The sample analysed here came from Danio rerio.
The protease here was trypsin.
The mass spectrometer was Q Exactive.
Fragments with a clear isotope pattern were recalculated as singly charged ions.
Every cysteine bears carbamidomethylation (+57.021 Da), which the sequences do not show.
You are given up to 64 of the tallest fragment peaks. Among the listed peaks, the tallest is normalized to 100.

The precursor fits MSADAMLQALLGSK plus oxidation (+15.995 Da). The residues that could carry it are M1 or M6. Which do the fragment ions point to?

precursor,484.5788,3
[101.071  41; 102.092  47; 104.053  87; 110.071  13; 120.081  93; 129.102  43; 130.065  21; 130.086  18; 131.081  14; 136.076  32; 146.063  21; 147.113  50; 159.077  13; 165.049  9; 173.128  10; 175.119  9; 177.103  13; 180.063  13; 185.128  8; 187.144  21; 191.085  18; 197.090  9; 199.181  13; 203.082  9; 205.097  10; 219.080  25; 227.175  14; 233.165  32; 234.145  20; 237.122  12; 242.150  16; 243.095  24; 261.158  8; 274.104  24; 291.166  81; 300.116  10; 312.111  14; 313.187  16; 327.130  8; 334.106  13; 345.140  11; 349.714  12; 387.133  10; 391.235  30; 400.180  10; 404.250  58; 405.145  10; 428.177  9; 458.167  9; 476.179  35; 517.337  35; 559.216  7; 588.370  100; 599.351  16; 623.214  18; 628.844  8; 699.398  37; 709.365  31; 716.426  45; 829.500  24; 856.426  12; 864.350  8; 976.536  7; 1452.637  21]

Agreement with b2 at 219.080, b4 at 405.145 and b5 at 476.179 is found for M6 but not for M1. M6 bears the modification, and the peptide is MSADAM[Oxidation]LQALLGSK.

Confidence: 0.85
Not ruled out: MSADSMLQALLGSK | 0.15
Matched peaks (top candidate):
- 147.11: y1
- 234.15: y2
- 291.17: y3
- 404.25: y4
- 517.34: y5
- 588.37: y6
- 716.43: y7
- 829.50: y8
- 976.54: y9
- 219.08: b2
- 405.15: b4
- 476.18: b5
- 623.21: b6
- 864.35: b8
- 129.10: y1-H2O
- 130.09: y1-NH3
- 699.40: y7-NH3
- 349.71: y7-H2O(2+)
- 387.13: b4-H2O
- 458.17: b5-H2O
- 559.22: b6-CH4SO
- 191.09: a2
- 131.08: SA-CO internal
- 159.08: SA internal
- 185.13: AL internal
- 199.18: LL-CO internal
- 227.18: LL internal
- 242.15: LQ internal
- 274.10: SAD internal
- 313.19: LQA internal
- 334.11: DAM[Oxidation] internal
- 345.14: SADA internal
- 101.07: Q immonium
- 104.05: M immonium